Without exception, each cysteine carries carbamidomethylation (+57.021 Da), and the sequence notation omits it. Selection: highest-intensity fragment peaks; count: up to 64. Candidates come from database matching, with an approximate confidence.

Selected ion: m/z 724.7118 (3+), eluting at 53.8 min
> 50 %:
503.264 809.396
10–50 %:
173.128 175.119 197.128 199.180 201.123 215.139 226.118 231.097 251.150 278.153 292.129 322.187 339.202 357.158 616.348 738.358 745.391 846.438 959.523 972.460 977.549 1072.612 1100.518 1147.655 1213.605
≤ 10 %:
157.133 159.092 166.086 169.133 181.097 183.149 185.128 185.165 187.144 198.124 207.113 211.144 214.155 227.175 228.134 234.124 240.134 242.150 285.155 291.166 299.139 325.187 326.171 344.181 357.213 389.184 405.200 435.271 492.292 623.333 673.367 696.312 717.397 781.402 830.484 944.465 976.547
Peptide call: LHALGMDAYQLITELPQMK 99%
Modified residues: none
Calculated mass: 2171.1119 Da
Mass error: +0.8 ppm
Matched intensity: 75%
Cleavages seen: 15 of 18
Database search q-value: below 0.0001
Species: Aliivibrio salmonicida
Measured neutral mass: 2171.114 Da
Ion assignments: 157.133 internal AL-28; 183.149 internal LP-28; 185.128 internal AL; 187.144 internal IT-28; 197.128 internal IT-18; 198.124 internal PQ-28; 199.180 internal LI-28; 211.144 internal LP; 214.155 internal QL-28; 215.139 internal IT; 226.118 internal PQ; 227.175 internal LI; 231.097 internal TE; 242.150 internal QL; 251.150 b2; 278.153 y2; 292.129 internal YQ; 322.187 b3; 326.171 internal ITE-18; 339.202 internal LPQ; 344.181 internal ITE; 357.158 internal PQM; 389.184 y3-17; 405.200 b8^2; 435.271 b4; 492.292 b5; 503.264 y4; 616.348 y5; 623.333 b6; 673.367 y11-18^2; 738.358 b7; 745.391 y6; 781.402 a8; 809.396 b8; 846.438 y7; 944.465 a9; 959.523 y8; 972.460 b9; 1072.612 y9; 1100.518 b10; 1213.605 b11

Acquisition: Sample from Aliivibrio salmonicida LFI1238. Recorded for this sample: strain: LFI1238; medium: minimal medium with 1% beta-chitin as sole carbon source; time: mid-exponential phase. Proteins were cut into peptides with trypsin. The instrument was Q Exactive, and the fragmentation method was HCD.